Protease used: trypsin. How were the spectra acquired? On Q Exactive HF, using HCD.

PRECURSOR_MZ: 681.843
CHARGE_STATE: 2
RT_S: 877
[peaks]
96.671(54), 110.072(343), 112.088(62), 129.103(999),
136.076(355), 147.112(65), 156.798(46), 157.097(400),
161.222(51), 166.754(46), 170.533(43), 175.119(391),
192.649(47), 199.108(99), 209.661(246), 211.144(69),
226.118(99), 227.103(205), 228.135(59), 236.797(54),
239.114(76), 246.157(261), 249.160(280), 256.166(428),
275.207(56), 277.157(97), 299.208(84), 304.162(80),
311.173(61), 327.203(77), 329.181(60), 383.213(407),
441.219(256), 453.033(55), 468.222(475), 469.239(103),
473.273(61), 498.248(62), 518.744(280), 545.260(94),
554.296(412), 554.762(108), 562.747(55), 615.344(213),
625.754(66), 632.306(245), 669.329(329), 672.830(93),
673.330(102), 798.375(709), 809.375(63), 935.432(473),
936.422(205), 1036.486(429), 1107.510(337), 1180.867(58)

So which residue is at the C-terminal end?
E, that is, glutamate.

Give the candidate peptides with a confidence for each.
VGVATHEDIHRE - 0.99

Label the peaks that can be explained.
{"304.162": "y2", "441.219": "y3", "554.296": "y4", "669.329": "y5", "798.375": "y6", "935.432": "y7", "468.222": "y7++", "1036.486": "y8", "518.744": "y8++", "1107.510": "y9", "632.306": "y11++", "157.097": "b2", "256.166": "b3", "327.203": "b4", "809.375": "b8", "545.260": "y9-H2O++", "129.103": "a2", "299.208": "a4", "672.830": "prec-H2O++", "673.330": "prec-NH3++", "228.135": "GVA internal", "239.114": "TH internal", "329.181": "GVAT internal", "110.072": "immonium H", "112.088": "immonium R-NH3"}

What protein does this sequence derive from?
Protein S100 (S100A8, A0ABI7WQM1), residues 113 to 124.

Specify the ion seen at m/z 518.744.
The annotation at m/z 518.744 is y8++, which stands for the last 8 residues (THEDIHRE), charge 2+.

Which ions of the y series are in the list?
y2, y3, y4, y5, y6, y7, y8, y9 and y11.